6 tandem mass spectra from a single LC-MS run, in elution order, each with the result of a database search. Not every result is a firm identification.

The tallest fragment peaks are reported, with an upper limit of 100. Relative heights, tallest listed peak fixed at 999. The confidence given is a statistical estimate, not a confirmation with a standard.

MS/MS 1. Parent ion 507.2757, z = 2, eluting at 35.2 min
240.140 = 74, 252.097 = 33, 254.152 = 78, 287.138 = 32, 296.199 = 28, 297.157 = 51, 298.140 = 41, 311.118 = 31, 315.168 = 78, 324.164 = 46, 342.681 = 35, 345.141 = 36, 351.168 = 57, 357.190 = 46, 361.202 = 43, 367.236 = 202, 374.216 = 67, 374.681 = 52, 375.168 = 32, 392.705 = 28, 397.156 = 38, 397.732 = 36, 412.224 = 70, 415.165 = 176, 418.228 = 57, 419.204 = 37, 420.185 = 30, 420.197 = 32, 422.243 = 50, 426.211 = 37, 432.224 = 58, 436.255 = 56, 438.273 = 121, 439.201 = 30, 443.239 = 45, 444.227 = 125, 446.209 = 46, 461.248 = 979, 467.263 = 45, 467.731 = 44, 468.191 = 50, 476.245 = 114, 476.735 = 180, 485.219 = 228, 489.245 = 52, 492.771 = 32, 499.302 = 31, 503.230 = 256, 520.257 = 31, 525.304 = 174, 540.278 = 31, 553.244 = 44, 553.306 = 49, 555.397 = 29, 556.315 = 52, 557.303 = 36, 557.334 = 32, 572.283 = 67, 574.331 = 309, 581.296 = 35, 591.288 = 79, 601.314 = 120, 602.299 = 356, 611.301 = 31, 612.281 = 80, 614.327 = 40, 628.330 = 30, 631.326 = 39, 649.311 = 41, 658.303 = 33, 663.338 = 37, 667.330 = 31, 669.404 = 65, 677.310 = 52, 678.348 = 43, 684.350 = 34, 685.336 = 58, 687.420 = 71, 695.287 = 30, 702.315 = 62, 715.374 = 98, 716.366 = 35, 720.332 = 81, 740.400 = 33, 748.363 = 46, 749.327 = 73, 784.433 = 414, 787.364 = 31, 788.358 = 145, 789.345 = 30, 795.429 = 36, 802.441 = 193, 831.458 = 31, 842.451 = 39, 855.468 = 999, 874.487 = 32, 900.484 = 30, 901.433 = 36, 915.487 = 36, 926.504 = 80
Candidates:
1. SAAD[Dehydrated]LISQAR (prob. 80%)
2. something else (prob. 20%)
Precursor neutral mass: 1012.537 Da
Explained peaks:
| m/z | ion |
|---|---|
| 374.216 | y3+ +QAR |
| 461.248 | y4+ +S |
| 574.331 | y5+ +I |
| 687.420 | y6+ +L |
| 784.433 | y7+ +D[Dehydrated] |
| 855.468 | y8+ +A |
| 926.504 | y9+ +A |
| 553.306 | b6+ |
| 357.190 | y3-NH3+ |
| 443.239 | y4-H2O+ |
| 444.227 | y4-NH3+ |
| 556.315 | y5-H2O+ |
| 557.303 | y5-NH3+ |
| 669.404 | y6-H2O+ |
| 525.304 | a6+ |
| 287.138 | SQA internal |

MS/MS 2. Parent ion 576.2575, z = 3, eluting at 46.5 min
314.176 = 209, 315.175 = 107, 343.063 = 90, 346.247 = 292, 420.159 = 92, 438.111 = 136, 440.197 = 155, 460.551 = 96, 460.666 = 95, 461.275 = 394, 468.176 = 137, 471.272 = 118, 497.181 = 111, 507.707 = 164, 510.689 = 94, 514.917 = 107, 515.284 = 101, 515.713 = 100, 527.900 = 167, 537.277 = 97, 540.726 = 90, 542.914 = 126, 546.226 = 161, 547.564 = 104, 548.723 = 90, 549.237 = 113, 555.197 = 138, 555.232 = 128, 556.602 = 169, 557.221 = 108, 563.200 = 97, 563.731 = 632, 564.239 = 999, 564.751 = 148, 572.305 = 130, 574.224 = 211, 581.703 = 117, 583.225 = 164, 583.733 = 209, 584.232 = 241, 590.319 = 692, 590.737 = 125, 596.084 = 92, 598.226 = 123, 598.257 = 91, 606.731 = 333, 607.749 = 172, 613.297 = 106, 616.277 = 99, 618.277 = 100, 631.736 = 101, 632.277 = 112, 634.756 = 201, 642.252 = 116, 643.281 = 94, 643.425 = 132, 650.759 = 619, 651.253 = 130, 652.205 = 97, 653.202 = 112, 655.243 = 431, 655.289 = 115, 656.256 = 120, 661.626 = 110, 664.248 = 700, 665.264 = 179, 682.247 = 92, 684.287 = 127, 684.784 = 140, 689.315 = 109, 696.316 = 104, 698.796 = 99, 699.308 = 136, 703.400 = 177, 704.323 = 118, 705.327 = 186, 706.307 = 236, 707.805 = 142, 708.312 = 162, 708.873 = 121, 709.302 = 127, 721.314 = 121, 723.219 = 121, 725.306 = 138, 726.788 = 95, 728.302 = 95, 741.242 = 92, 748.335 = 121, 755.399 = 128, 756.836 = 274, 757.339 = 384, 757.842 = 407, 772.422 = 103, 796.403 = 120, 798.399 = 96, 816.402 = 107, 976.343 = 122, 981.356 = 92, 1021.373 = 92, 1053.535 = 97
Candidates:
1. DVVIC[Propionamide]PDASLEDAKK with an iron(III) ion in place of three protons (+52.911 Da) (unlocalised) (prob. 90%)
From protein: Parkinson disease protein 7 (PARK7, Q99497)
Precursor neutral mass: 1725.751 Da
Explained peaks:
| m/z | ion |
|---|---|
| 346.247 | y3+ +AKK |
| 461.275 | y4+ +D |
| 590.319 | y5+ +E |
| 703.400 | y6+ +L |
| 563.731 | y10++ |
| 650.759 | y11++ +C[Propionamide] |
| 756.836 | y13++ +VI |
| 314.176 | b3+ +DVV |
| 572.305 | y5-H2O+ |
| 772.422 | y7-H2O+ |
| 642.252 | y11-NH3++ |
| 757.339 | y13++ isotope |
| 757.842 | y13++ 2nd isotope |

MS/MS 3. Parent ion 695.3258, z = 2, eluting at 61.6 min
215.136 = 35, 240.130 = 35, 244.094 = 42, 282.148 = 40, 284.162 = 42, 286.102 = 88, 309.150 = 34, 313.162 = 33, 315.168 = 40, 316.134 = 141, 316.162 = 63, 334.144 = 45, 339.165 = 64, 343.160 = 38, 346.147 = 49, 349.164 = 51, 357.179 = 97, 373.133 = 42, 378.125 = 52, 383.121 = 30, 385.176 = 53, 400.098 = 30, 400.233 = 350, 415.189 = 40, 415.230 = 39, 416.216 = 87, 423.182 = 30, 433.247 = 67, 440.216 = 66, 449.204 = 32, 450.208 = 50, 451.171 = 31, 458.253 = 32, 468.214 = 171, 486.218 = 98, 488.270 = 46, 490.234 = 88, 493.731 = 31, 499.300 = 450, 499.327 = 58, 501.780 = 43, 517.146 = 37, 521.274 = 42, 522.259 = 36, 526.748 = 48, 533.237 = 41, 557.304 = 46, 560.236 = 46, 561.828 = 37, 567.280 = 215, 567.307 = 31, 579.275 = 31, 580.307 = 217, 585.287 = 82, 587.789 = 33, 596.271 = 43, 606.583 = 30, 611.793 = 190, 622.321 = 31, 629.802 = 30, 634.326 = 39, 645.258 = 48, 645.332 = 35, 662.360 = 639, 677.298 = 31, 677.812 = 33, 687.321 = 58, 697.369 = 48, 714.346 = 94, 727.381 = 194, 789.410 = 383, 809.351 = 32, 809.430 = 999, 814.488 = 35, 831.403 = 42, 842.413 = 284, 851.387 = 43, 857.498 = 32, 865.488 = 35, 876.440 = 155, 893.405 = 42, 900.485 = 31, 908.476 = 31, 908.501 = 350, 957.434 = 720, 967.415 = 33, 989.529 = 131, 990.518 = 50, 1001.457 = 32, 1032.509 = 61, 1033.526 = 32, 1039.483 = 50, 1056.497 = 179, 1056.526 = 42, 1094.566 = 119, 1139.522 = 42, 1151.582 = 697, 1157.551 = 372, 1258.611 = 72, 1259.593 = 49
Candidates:
1. MTTVDDFFQGTK (prob. 99%)
From protein: Dihydropyrimidinase-related protein 3 (DPYSL3, Q14195)
Precursor neutral mass: 1388.637 Da
Cleavage: one end was not made by the enzyme
Order taken from the database: Q9-K12
Explained peaks:
| m/z | ion |
|---|---|
| 433.247 | y4+ |
| 580.307 | y5+ +F |
| 727.381 | y6+ +F |
| 842.413 | y7+ +D |
| 957.434 | y8+ +D |
| 1056.497 | y9+ +V |
| 1157.551 | y10+ +T |
| 579.275 | y10++ |
| 1258.611 | y11+ +T |
| 629.802 | y11++ |
| 334.144 | b3+ +MTT |
| 415.230 | y4-H2O+ |
| 416.216 | y4-NH3+ |
| 1039.483 | y9-NH3+ |
| 1139.522 | y10-H2O+ |
| 316.134 | b3-H2O+ |
| 645.258 | b6-H2O+ |

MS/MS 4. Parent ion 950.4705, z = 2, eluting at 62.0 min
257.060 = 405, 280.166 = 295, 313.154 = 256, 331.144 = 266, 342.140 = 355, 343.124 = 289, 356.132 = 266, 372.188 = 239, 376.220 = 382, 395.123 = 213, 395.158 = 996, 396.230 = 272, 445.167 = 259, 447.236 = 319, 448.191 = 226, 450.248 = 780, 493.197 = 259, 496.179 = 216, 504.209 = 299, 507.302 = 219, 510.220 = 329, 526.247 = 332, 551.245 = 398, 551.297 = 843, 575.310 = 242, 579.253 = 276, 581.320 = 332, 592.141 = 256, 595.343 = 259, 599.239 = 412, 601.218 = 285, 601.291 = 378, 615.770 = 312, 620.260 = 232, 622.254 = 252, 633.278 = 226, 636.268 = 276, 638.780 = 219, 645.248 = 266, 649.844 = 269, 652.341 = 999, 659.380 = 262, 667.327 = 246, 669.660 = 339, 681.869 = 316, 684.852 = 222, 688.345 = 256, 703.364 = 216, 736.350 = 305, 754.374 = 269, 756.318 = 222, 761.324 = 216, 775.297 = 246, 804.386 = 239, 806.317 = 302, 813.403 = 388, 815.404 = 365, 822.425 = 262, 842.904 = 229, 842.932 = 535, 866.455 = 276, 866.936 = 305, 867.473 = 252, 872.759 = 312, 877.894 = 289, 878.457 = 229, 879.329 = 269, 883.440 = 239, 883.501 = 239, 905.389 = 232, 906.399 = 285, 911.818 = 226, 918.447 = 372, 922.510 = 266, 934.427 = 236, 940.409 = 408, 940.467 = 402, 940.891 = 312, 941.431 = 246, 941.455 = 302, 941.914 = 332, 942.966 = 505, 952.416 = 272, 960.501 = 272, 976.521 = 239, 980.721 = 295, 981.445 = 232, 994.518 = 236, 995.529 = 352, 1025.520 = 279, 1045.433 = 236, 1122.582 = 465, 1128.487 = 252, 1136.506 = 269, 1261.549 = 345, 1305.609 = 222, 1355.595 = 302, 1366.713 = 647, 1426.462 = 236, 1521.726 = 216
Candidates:
1. SQSGSSPFQQTLTTFQR (prob. 85%)
2. something else (prob. 15%)
From protein: Protein tweety homolog 2 (TTYH2, Q9BSA4)
Precursor neutral mass: 1898.926 Da
Cleavage: one end was not made by the enzyme
Order taken from the database: S1-Q2, S3-S6, P7-F8, Q10-L12, F15-R17
Explained peaks:
| m/z | ion |
|---|---|
| 450.248 | y3+ +FQR |
| 551.297 | y4+ +T |
| 652.341 | y5+ +T |
| 994.518 | y8+ +QTL |
| 1122.582 | y9+ +Q |
| 1366.713 | y11+ +PF |
| 842.932 | y15++ |
| 906.399 | b9+ |
| 976.521 | y8-H2O+ |
| 342.140 | b4-H2O+ |
| 343.124 | b4-NH3+ |
| 761.324 | b8-NH3+ |
| 941.455 | prec-H2O++ |

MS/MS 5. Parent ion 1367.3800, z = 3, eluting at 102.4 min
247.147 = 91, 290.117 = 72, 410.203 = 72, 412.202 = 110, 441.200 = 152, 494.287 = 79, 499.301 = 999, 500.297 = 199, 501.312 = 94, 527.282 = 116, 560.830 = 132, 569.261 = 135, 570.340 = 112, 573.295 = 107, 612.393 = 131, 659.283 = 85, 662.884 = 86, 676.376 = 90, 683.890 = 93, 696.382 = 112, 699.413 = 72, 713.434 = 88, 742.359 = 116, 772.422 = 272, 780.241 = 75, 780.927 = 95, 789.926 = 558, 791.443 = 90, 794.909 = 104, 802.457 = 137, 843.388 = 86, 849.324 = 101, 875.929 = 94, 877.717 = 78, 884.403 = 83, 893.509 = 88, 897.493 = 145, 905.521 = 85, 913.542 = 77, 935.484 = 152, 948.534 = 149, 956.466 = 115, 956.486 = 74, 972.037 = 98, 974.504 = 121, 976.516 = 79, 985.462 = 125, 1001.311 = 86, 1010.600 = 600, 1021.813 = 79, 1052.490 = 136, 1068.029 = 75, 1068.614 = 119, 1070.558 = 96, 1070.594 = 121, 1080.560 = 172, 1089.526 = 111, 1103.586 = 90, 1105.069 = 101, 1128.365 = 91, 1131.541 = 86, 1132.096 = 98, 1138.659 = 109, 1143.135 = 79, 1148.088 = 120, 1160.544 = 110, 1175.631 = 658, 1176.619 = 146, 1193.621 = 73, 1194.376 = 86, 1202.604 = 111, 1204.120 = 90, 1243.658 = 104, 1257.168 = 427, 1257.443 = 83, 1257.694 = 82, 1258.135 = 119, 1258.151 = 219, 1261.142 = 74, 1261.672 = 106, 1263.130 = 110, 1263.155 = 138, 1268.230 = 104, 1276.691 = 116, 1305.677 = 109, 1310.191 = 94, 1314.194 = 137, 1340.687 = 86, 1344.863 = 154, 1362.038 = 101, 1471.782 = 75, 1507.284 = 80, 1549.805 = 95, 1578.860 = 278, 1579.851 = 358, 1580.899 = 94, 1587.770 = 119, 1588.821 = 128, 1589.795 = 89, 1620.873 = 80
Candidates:
1. AWQTATTTLN[Deamidated]ASNLIYPIFVTDVPDDIQPITSLPGVAR (prob. 85%)
2. something else (prob. 15%)
From protein: Delta-aminolevulinic acid dehydratase (ALAD, P13716)
Precursor neutral mass: 4099.118 Da
Order taken from the database: A1-L9, S12-I15, P17-I18, F19-V23, P24-D25, D26-I27, I30-T31, P34-R38
Explained peaks:
| m/z | ion |
|---|---|
| 499.301 | y5+ |
| 612.393 | y6+ +L |
| 699.413 | y7+ +S |
| 913.542 | y9+ +IT |
| 1010.600 | y10+ +P |
| 1138.659 | y11+ +Q |
| 683.890 | y13++ +DI |
| 1578.860 | y15+ +PD |
| 789.926 | y15++ |
| 1070.558 | y20++ |
| 1175.631 | y22++ +PI |
| 1257.168 | y23++ +Y |
| 974.504 | b9+ |
| 1089.526 | b10+ +N[Deamidated] |
| 1160.544 | b11+ +A |
| 1587.770 | b15+ |
| 560.830 | y11-H2O++ |
| 780.927 | y15-H2O++ |
| 742.359 | b7-H2O+ |
| 843.388 | b8-H2O+ |
| 956.486 | b9-H2O+ |
| 441.200 | PDDI internal |
| 569.261 | PDDIQ internal |
| 1579.851 | y15+ isotope |

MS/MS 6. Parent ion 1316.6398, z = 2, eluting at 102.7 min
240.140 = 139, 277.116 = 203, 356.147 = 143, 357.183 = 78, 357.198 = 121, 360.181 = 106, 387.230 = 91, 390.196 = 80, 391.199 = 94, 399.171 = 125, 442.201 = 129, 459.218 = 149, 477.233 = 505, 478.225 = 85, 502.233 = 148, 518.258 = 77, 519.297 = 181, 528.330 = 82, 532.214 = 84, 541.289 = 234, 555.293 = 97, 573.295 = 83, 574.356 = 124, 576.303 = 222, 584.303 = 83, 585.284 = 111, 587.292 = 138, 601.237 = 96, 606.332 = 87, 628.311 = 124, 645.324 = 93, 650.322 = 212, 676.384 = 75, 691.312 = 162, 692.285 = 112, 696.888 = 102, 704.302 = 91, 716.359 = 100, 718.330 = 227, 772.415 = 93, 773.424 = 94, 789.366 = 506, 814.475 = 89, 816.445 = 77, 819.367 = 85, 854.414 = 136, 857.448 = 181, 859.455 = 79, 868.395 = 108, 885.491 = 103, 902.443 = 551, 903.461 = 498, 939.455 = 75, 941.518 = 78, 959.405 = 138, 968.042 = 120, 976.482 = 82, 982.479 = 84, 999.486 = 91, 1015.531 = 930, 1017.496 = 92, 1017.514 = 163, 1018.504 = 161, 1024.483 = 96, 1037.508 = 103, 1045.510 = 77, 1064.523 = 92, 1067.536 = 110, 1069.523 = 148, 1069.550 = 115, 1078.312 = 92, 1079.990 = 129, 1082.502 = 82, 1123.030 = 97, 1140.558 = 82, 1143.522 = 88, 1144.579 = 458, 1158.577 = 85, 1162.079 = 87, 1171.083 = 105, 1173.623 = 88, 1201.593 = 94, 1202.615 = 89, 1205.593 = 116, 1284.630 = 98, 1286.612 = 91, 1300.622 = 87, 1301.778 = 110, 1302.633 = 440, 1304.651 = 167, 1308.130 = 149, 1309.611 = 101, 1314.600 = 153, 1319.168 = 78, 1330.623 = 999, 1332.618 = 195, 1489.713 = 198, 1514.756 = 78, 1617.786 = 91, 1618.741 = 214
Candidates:
1. MGVEAVMALLEGTPDTPAC[Propionamide]VVSLSGN (prob. 99%)
From protein: ATP-dependent 6-phosphofructokinase, muscle type (PFKM, P08237)
Precursor neutral mass: 2631.265 Da
Cleavage: one end was not made by the enzyme
Order taken from the database: M1-V6, P14-T16, P17-V20, S24-N26
Explained peaks:
| m/z | ion |
|---|---|
| 277.116 | y3+ +SGN |
| 390.196 | y4+ +L |
| 477.233 | y5+ +S |
| 576.303 | y6+ +V |
| 1017.496 | y10+ |
| 1330.623 | y13+ +PDT |
| 587.292 | b6+ |
| 718.330 | b7+ +M |
| 789.366 | b8+ +A |
| 902.443 | b9+ +L |
| 1015.531 | b10+ +L |
| 1144.579 | b11+ +E |
| 1201.593 | b12+ +G |
| 1302.633 | b13+ +T |
| 459.218 | y5-H2O+ |
| 999.486 | y10-H2O+ |
| 399.171 | b4-H2O+ |
| 1284.630 | b13-H2O+ |
| 1308.130 | prec-NH3++ |
| 628.311 | PAC[Propionamide]VVS internal |

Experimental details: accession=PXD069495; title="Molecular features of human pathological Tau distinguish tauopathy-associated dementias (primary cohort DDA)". The sample was obtained from Homo sapiens. Sample details: material: cerebral cortex; clinical group: Alzheimer disease; extract: sarkosyl-insoluble fraction. The proteins were cleaved with trypsin. Spectra from timsTOF Pro.